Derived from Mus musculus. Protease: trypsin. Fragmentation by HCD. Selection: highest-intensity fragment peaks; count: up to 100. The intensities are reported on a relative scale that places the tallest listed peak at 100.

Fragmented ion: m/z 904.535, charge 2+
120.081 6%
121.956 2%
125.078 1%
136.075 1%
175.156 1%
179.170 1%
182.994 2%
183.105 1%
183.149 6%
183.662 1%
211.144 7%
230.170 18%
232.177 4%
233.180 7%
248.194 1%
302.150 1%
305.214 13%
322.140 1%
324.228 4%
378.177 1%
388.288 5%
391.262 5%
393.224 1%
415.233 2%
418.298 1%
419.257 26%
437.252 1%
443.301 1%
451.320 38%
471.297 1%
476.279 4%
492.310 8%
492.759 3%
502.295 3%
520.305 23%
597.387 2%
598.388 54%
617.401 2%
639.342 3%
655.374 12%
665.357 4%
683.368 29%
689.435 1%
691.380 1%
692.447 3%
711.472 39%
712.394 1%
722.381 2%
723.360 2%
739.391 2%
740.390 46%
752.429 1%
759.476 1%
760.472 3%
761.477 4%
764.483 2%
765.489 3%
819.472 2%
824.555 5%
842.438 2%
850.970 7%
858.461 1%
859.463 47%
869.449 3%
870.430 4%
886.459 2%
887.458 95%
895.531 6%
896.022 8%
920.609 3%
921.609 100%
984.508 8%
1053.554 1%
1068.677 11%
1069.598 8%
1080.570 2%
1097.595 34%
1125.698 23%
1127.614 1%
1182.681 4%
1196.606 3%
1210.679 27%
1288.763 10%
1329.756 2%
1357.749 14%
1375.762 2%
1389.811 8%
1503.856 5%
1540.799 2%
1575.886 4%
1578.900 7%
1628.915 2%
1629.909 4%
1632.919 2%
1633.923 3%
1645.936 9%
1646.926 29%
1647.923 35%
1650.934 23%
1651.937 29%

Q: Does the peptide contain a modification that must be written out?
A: Yes, a TMTpro tag on the N-terminus and a TMTpro tag on K10.

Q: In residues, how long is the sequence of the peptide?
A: 10 residues.

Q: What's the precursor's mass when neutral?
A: In daltons, 1807.055, from (m/z − 1.00728) × 2.

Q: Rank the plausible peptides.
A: (tmtpro)-NTYGFPIIFK(tmtpro)
Chance of being right: 99%
Other candidates: nothing close

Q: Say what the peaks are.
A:
451.320 y1
598.388 y2
711.472 y3
824.555 y4
921.609 y5
1068.677 y6
1125.698 y7
1288.763 y8
1389.811 y9
419.257 b1
520.305 b2
683.368 b3
740.390 b4
887.458 b5
984.508 b6
1097.595 b7
1210.679 b8
1357.749 b9
502.295 b2-H2O
665.357 b3-H2O
722.381 b4-H2O
723.360 b4-NH3
869.449 b5-H2O
870.430 b5-NH3
1080.570 b7-NH3
391.262 a1
492.310 a2
655.374 a3
712.394 a4
859.463 a5
1069.598 a7
1182.681 a8
1329.756 a9
895.531 prec-H2O^2+
896.022 prec-NH3^2+
183.149 PI-CO internal
211.144 PI internal
302.150 GFP internal
322.140 TYG internal
324.228 PII internal
415.233 GFPI internal
471.297 FPII internal
120.081 imm F
136.075 imm Y
305.214 whole tag

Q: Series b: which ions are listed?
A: b1, b2, b3, b4, b5, b6, b7, b8 and b9.

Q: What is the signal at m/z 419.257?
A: Peak m/z 419.257 -> b1: the first residue (N), charge 1+.

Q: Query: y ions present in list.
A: y1, y2, y3, y4, y5, y6, y7, y8 and y9.

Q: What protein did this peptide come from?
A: Pyruvate carboxylase (Pcx, Q3T9S7), residues 186 to 195.